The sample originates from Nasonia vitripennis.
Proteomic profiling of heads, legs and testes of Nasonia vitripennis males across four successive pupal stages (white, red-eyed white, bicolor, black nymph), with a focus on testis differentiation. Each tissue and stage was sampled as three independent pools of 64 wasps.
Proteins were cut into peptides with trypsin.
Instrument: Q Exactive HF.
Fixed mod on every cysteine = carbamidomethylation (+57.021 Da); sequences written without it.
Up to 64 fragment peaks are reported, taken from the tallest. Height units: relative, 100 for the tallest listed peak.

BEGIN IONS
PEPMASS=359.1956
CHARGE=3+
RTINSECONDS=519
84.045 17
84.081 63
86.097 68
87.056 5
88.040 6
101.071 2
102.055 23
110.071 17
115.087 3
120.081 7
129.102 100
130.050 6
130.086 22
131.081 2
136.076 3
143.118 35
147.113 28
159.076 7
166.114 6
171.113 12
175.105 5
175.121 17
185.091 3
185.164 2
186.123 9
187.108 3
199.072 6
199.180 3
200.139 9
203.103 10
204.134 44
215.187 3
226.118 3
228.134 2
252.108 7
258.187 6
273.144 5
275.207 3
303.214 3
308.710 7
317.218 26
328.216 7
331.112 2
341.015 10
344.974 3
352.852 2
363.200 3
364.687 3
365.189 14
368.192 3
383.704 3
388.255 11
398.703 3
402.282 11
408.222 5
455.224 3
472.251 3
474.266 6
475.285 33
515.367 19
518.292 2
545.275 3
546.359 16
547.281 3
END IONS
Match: AKANSESALGK (confident, 99%)
Mods: none; Molecular formula: C44H78N14O17; Mass error: -1.8 ppm; Explained intensity: 60%; Bond coverage: 7 of 10; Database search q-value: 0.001; Protein: Fructose-bisphosphate aldolase (100118253, A0A7M6UVM6); Residues: 334-344; Species: Nasonia vitripennis; Order taken from the database: A1-K2, A3-S5
Peak labels:
147.113	y(1)
204.134	y(2)
317.218	y(3)
388.255	y(4)
475.285	y(5)
200.139	b(2)
472.251	b(5)
129.102	y(1)-H2O
130.086	y(1)-NH3
186.123	y(2)-H2O
187.108	y(2)-NH3
368.192	b(4)-NH3
455.224	b(5)-NH3
84.045	imm E-H2O
84.081	imm K-NH3
86.097	imm L/I
87.056	imm N
102.055	imm E